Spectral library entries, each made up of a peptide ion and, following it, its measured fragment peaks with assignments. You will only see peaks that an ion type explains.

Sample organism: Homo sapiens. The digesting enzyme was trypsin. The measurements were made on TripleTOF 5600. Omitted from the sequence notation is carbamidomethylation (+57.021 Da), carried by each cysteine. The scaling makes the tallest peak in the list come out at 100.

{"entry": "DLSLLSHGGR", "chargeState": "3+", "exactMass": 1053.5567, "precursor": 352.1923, "moz": [86.099, 175.117, 201.123, 213.615, 257.131, 289.165, 313.673, 316.149, 346.186, 370.220, 404.723, 413.733, 426.228, 496.226, 513.253, 626.341], "y": [12.3, 4.0, 84.1, 3.5, 6.5, 11.2, 12.6, 2.5, 11.1, 9.6, 5.1, 100.0, 10.3, 3.3, 36.8, 32.0], "label": ["immonium L/I", "y1", "a2", "y4^2", "y5^2", "y3", "y6^2", "b3", "p-18^3", "y7^2", "y8-18^2", "y8^2", "y4", "y5-17", "y5", "y6"]}
Confidence: 99%